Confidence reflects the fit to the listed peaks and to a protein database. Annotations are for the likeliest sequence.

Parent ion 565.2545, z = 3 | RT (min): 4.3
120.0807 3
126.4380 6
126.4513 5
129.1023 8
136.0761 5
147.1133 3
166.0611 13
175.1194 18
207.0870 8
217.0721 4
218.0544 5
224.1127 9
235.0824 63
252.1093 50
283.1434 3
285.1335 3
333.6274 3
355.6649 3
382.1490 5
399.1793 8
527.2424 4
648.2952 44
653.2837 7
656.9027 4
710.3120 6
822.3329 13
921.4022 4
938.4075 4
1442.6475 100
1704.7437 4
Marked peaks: 175.1194 [y1 +R] | 355.6649 [y5^2] | 648.2952 [y10^2] | 1442.6475 [y11 +F] | 527.2424 [y12^3 +H] | 252.1093 [b2 +NH] | 399.1793 [b3 +F] | 822.3329 [y6-NH3] | 921.4022 [y7-NH3] | 235.0824 [b2-NH3] | 382.1490 [b3-NH3] | 224.1127 [a2] | 285.1335 [int(HF)] | 120.0807 [imm(F)] | 136.0761 [imm(Y)]
Best match: NHFYGHVESEM(+31.99)RR (35%)

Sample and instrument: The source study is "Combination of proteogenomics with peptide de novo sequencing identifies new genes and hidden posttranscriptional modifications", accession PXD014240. Source species: Sordaria macrospora. Sample details: strain: R19027 (wild type); genotype: wild type; genome: PRJNA391581; material: mycelium; time: 7 days; medium: BMM liquid medium; method: trypsin digestion, pH 8. Peptides were generated by digestion with trypsin.